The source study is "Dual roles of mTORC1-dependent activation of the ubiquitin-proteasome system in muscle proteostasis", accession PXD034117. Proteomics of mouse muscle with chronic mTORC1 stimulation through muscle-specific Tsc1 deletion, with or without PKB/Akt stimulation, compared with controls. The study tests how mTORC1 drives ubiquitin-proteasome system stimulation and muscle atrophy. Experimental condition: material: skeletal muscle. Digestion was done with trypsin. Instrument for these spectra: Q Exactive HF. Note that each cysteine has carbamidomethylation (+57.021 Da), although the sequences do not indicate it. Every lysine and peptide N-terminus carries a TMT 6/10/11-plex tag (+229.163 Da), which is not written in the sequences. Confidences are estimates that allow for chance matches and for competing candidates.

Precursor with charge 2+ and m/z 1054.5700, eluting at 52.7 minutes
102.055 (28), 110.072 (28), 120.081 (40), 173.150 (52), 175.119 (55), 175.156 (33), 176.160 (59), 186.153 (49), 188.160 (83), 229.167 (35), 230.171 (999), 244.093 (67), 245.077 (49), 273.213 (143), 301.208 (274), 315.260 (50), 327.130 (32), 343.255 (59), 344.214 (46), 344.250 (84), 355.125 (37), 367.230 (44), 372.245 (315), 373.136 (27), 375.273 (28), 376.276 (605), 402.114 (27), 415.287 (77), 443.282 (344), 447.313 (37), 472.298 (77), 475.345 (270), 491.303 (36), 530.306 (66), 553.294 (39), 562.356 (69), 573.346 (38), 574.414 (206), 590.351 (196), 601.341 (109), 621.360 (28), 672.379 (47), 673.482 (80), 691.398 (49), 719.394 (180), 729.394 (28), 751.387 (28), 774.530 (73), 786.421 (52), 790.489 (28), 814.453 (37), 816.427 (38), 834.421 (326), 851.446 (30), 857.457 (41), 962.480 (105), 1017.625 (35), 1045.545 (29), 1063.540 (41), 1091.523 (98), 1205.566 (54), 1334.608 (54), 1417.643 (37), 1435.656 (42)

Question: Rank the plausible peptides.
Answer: AAAFEDQENETVVVK (confidence 99%)

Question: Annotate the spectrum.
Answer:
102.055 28 E immonium
110.072 28 none
120.081 40 F immonium
173.150 52 none
175.119 55 none
175.156 33 none
176.160 59 none
186.153 49 none
188.160 83 none
229.167 35 none
230.171 999 whole tag
244.093 67 DQ internal
245.077 49 ED internal
273.213 143 a1
301.208 274 b1
315.260 50 none
327.130 32 none
343.255 59 none
344.214 46 none
344.250 84 a2
355.125 37 EDQ-18 internal
367.230 44 none
372.245 315 b2
373.136 27 EDQ internal
375.273 28 none
376.276 605 y1
402.114 27 none
415.287 77 a3
443.282 344 b3
447.313 37 none
472.298 77 none
475.345 270 y2
491.303 36 none
530.306 66 none
553.294 39 none
562.356 69 a4
573.346 38 none
574.414 206 y3
590.351 196 b4
601.341 109 none
621.360 28 none
672.379 47 none
673.482 80 y4
691.398 49 a5
719.394 180 b5
729.394 28 none
751.387 28 y11-17(2+)
774.530 73 y5
786.421 52 none
790.489 28 none
814.453 37 none
816.427 38 none
834.421 326 b6
851.446 30 none
857.457 41 none
962.480 105 b7
1017.625 35 y7
1045.545 29 none
1063.540 41 none
1091.523 98 b8
1205.566 54 b9
1334.608 54 b10
1417.643 37 b11-18
1435.656 42 b11
Likely also present: LEEAGGATSAQIEMNK/2 at m/z 1054.06, with b2 472.298, b3 601.341, y3 621.360, b4 672.379, b5 729.394, b6 786.421, b7 857.457, b9 1045.545